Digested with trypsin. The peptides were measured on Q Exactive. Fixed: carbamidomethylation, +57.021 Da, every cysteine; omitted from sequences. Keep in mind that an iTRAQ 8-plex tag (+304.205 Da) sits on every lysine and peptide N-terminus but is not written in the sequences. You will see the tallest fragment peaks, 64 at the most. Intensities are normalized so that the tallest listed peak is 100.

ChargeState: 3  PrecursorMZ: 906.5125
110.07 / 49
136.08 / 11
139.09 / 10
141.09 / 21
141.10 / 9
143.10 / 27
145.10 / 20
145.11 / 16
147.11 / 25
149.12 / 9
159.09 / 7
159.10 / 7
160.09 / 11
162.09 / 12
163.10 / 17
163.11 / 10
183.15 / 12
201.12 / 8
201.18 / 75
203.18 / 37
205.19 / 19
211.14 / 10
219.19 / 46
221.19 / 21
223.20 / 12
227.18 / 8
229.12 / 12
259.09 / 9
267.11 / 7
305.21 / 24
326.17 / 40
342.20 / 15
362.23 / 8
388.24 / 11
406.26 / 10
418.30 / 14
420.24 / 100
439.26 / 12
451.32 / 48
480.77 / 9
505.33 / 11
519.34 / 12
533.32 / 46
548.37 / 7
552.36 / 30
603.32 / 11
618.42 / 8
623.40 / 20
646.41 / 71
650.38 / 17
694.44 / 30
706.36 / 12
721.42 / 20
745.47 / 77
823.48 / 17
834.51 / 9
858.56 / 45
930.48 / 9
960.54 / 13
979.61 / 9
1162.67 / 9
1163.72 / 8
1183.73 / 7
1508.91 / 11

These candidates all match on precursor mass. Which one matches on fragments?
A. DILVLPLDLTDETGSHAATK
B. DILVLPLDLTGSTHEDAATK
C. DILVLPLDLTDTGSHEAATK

DILVLPLDLTDTGSHEAATK, option C. Matched b and y ions per candidate: 12 for A, 11 for B and 15 for C.

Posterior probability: 99%
Ions assigned:
110.07 → Imm-H
183.15 → int. LP-CO
201.12 → int. LD-CO
211.14 → int. LP
227.18 → int. IL
229.12 → int. LD
267.11 → int. HE
305.21 → whole tag
326.17 → int. PLD
342.20 → int. LDL
420.24 → b1
439.26 → int. LPLD
451.32 → y1
480.77 → y6++
505.33 → a2
533.32 → b2
552.36 → y2
603.32 → y9++
618.42 → a3
623.40 → y3
646.41 → b3
694.44 → y4
745.47 → b4
823.48 → y5
858.56 → b5
930.48 → y15++
960.54 → y6
1183.73 → b8
Further peaks fit a co-eluting peptide: TLMALGSLAVTK, charge 2, m/z 907.05; its peaks: b2 519.34, b3 650.38, b4 721.42, b5 834.51, y7 979.61, b9 1162.67, y9 1163.72